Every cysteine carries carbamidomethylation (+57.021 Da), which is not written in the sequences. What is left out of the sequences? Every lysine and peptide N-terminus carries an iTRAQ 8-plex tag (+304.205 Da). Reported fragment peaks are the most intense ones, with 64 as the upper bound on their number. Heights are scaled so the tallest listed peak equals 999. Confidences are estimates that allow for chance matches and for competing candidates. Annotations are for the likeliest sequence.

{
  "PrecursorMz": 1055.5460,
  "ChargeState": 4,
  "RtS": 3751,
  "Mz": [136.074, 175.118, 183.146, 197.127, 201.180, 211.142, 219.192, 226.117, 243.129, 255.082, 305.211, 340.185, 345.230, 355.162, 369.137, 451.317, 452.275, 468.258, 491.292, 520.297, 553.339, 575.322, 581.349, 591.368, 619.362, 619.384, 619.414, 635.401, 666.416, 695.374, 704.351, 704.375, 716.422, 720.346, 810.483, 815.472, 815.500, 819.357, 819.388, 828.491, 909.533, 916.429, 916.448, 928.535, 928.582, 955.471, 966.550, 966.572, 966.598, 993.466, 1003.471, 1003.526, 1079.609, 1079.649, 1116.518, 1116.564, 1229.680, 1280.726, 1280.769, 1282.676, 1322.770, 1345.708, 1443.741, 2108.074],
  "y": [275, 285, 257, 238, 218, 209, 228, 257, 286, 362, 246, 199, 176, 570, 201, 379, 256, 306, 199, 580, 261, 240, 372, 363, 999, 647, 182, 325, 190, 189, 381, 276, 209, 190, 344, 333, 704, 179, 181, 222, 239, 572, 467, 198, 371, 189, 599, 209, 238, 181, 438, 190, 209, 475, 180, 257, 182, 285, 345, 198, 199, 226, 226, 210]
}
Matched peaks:
- b_4, 619.36
- b_6, 815.50
- b_3, 520.30
- y_8, 916.43
- int PQE, 355.16
- y_9, 1003.47
- y_6, 704.35
- b_7, 928.58
- y_1, 175.12
- Imm-Y, 136.07
- y_10, 1116.56
- cleaved tag, 305.21
- y_5, 575.32
- y_13, 1443.74
- b_5, 716.42
- int PQELLN, 695.37
- y_7, 819.39
- y_3, 345.23
Top hit: SAGVPVIFDAGGMDSPIPQELLNYVDILSPN[Deamidated]ETELGR [0.90]
Elemental formula: C180[13C]7H296N45[15N]O62S
Theoretical neutral mass: 4218.1349 Da
Mass error: +4.7 ppm
Intensity explained: 36%
Bond coverage: 14 of 36
Residues the ladder does not order: S1-G3, F8-Y24, V25-I27, T33-E34, L35-G36

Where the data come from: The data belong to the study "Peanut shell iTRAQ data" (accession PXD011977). The sample was sourced from Arachis hypogaea. Conditions of this sample: run type: fraction series; material: shell; extract: high-pH reversed-phase peptide fraction; itraq channels: mixed treatment conditions. Proteins were subjected to digestion with trypsin. The mass spectrometer used for acquisition was TripleTOF 5600.